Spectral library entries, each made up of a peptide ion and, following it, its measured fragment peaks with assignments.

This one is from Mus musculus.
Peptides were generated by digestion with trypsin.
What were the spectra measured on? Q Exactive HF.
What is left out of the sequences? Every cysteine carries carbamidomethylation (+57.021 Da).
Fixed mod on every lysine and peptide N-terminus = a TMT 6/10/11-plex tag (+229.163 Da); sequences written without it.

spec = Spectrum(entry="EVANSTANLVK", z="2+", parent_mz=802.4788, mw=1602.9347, mzs=[120.081, 173.150, 175.120, 175.157, 176.160, 185.093, 186.088, 186.153, 188.160, 213.087, 229.167, 230.171, 248.181, 289.208, 312.156, 313.244, 317.203, 330.270, 331.218, 359.213, 376.276, 430.287, 436.276, 458.282, 464.273, 475.345, 489.360, 490.364, 501.324, 504.335, 517.308, 529.319, 538.830, 552.827, 558.309, 588.429, 589.433, 590.435, 605.383, 615.367, 643.362, 644.389, 676.352, 702.398, 702.472, 705.462, 708.401, 712.384, 730.394, 773.510, 784.503, 813.431, 831.442, 874.557, 902.483, 961.591, 990.543, 999.496, 1016.523, 1075.633, 1129.605, 1146.667, 1245.736, 1446.815], intensities=[2, 4, 4, 4, 8, 2, 3, 3, 11, 13, 4, 100, 7, 4, 9, 3, 10, 3, 18, 36, 60, 8, 4, 20, 5, 12, 7, 12, 2, 3, 2, 13, 4, 4, 3, 13, 14, 26, 3, 2, 10, 3, 9, 2, 5, 6, 3, 2, 6, 4, 2, 2, 6, 3, 4, 4, 5, 3, 14, 3, 5, 3, 3, 4], assignment=["", "", "", "", "", "", "int(AN)", "", "", "", "", "tag ion", "", "", "", "", "", "", "a1+", "b1+", "y1+", "a2+", "", "b2+", "", "y2+", "", "", "a3+", "", "", "b3+", "", "", "", "y3+", "", "", "", "a4+", "b4+", "", "", "a5+", "y4+", "", "", "b5-H2O+", "b5+", "y5+", "", "b6-H2O+", "b6+", "y6+", "b7+", "y7+", "", "b8-NH3+", "b8+", "y8+", "b9+", "y9+", "y10+", ""])
Certainty: near certain